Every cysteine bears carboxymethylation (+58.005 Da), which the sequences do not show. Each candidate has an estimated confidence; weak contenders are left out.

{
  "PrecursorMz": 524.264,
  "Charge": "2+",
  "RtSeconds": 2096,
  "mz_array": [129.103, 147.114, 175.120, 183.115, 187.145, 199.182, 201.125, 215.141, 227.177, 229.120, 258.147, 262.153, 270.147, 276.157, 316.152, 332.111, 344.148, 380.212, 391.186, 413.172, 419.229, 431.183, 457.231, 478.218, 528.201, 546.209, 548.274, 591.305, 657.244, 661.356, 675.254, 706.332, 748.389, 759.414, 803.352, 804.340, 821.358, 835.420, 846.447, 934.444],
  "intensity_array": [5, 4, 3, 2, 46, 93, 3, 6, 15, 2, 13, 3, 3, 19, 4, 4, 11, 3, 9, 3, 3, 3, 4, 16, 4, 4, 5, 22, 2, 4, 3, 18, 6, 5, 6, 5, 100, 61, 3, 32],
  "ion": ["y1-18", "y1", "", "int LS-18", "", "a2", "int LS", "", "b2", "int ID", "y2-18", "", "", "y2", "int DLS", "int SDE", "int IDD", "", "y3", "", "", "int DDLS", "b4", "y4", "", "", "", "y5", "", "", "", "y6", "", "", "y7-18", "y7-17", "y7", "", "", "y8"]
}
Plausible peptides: {"IIDDLSDEK": "almost certain"}
Elemental formula: C44H74N10O19
Calculated monoisotopic mass: 1046.5132 Da
Taxon: Mytilus edulis
Order not fixed by the main ion series: none

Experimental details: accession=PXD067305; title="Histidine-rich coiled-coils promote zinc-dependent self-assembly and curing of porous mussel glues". The sample material stems from Mytilus edulis. Cleaved with trypsin. The instrument was Orbitrap Fusion.